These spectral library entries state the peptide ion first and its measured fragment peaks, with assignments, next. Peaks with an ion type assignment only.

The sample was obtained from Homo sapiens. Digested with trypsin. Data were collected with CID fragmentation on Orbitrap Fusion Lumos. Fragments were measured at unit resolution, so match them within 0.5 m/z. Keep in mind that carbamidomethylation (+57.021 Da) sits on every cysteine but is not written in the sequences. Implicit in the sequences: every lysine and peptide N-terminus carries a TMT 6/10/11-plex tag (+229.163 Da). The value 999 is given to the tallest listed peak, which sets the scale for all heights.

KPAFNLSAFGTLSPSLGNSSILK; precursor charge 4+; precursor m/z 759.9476
376.3 164 y1
377.2 34 y1+i
489.4 616 y2
490.4 90 y2+i
602.4 124 y3
623.1 106 y10(2+)
689.5 77 y4
727.6 38 a3
738.5 52 b3-NH3
776.5 44 y5
797.1 62 b11(2+)
844.4 999 b12-H2O(2+)
853.7 284 b12(2+)
888.2 318 b13-H2O(2+)
890.4 28 y6
897.3 593 b13(2+)
947.6 57 y7
1045.8 146 b16(2+)
ID confidence: 99%

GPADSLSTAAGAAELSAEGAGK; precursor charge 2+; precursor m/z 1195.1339
376.2 138 y1
433.1 126 y2
561.3 384 y4
570.3 999 b4
690.4 160 y5
761.5 372 y6
770.3 335 b6
848.5 637 y7
857.4 218 b7
858.4 145 b7+i
940.6 152 b8-H2O
958.6 126 b8
961.5 335 y8
1011.4 120 b9-H2O
1090.4 351 y9
1091.6 234 y9+i
1100.6 576 b10
1157.7 426 b11
1158.7 139 b11+i
1161.7 411 y10
1228.8 259 b12
1232.7 135 y11
1289.7 700 y12
1290.7 601 y12+i
1299.7 294 b13
1300.7 226 b13+i
1342.7 128 y13-H2O
1428.6 148 b14
1431.8 197 y14
1432.7 196 y14+i
1532.7 246 y15
1541.8 123 b15
1819.9 505 y18
1956.9 167 b20
ID confidence: 99%